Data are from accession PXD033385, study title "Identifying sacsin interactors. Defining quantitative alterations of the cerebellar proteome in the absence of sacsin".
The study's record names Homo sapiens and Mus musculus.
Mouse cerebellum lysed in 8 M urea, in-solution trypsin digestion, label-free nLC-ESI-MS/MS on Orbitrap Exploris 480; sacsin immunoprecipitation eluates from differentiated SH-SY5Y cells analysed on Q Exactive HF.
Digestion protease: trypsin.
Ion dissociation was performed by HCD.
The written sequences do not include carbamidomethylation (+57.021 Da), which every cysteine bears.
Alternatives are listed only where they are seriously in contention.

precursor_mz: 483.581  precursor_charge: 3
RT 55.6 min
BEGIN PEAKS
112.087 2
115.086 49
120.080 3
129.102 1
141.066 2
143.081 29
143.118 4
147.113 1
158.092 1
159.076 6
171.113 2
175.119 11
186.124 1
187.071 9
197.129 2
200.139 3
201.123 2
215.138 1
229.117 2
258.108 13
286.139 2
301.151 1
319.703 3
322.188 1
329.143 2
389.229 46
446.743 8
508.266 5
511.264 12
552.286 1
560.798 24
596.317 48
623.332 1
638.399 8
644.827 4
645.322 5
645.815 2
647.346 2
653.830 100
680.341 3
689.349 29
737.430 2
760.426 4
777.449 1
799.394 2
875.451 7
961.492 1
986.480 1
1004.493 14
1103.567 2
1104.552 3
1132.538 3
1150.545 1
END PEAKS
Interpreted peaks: 175.12 -> y(1), 322.19 -> y(2), 508.27 -> y(3), 777.45 -> y(5), 389.23 -> y(5)^2, 446.74 -> y(6)^2, 511.26 -> y(7)^2, 560.80 -> y(8)^2, 596.32 -> y(9)^2, 653.83 -> y(10)^2, 689.35 -> y(11)^2, 143.08 -> b(2), 258.11 -> b(3), 329.14 -> b(4), 158.09 -> y(1)-17, 647.35 -> y(4)-17, 760.43 -> y(5)-17, 875.45 -> y(6)-17, 1004.49 -> y(7)-17, 1103.57 -> y(8)-17, 552.29 -> y(8)-17^2, 644.83 -> y(10)-18^2, 645.32 -> y(10)-17^2, 680.34 -> y(11)-18^2, 115.09 -> a(2), 301.15 -> a(4), 143.12 -> AV-28 internal, 159.08 -> AD-28 internal, 171.11 -> AV internal, 187.07 -> AD internal, 201.12 -> VE-28 internal, 229.12 -> VE internal, 286.14 -> DAV internal, 112.09 -> imm(R-17), 120.08 -> imm(F)
Possible identities:
1. AADAVEDLRWFR (prob. 0.99)
Explained intensity: 92%; Cleavages seen: 10 of 11; Observed mass: 1447.721 Da; Order taken from the database: L8-R9